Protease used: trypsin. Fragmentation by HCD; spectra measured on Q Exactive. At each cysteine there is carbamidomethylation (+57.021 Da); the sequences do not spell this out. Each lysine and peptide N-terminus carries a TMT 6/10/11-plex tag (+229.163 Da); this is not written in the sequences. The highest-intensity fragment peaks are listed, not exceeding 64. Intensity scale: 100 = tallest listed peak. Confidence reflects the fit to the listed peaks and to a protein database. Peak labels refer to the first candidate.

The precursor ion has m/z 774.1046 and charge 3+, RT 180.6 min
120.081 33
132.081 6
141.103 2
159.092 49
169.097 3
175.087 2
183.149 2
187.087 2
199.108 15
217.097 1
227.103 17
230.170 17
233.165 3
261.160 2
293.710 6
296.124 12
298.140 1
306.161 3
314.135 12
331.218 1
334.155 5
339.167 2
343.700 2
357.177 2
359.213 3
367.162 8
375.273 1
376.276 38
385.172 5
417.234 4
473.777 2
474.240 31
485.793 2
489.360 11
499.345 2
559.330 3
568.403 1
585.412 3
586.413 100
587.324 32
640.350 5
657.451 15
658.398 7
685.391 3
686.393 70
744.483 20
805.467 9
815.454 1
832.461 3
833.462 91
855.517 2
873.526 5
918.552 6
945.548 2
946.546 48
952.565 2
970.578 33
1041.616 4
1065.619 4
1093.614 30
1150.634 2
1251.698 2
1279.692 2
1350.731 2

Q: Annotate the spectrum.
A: 376.28 -> y(1) +K, 489.36 -> y(2) +L, 586.41 -> y(3) +P, 293.71 -> y(3)^2, 657.45 -> y(4) +A, 744.48 -> y(5) +S, 873.53 -> y(6) +E, 970.58 -> y(7) +P, 485.79 -> y(7)^2, 1041.62 -> y(8) +A, 359.21 -> b(1) +E, 474.24 -> b(2) +D, 587.32 -> b(3) +L, 686.39 -> b(4) +V, 833.46 -> b(5) +F, 946.55 -> b(6) +I, 1093.61 -> b(7) +F, 1279.69 -> b(8) +W, 1350.73 -> b(9) +A, 568.40 -> y(3)-H2O, 855.52 -> y(6)-H2O, 952.57 -> y(7)-H2O, 815.45 -> b(5)-H2O, 331.22 -> a(1), 559.33 -> a(3), 658.40 -> a(4), 805.47 -> a(5), 918.55 -> a(6), 1065.62 -> a(7), 1251.70 -> a(8), 141.10 -> AP-CO internal, 169.10 -> AP internal, 199.11 -> PE-CO internal, 227.10 -> PE internal, 233.17 -> FI-CO internal, 261.16 -> FI internal, 296.12 -> PES-H2O internal, 298.14 -> APE internal, 306.16 -> FW-CO internal, 314.14 -> PES internal, 334.16 -> FW internal, 385.17 -> APES internal, 120.08 -> imm(F), 159.09 -> imm(W), 230.17 -> intact tag

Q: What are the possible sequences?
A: EDLVFIFWAPESAPLK
Probability correct: 99%

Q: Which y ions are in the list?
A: y1, y2, y3, y4, y5, y6, y7 and y8.

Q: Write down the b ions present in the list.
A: b1, b2, b3, b4, b5, b6, b7, b8 and b9.

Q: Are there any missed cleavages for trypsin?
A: None present.

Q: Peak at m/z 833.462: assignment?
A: m/z: 833.462 | Ion: b(5) | Description: the first 5 residues (EDLVF), charge 1+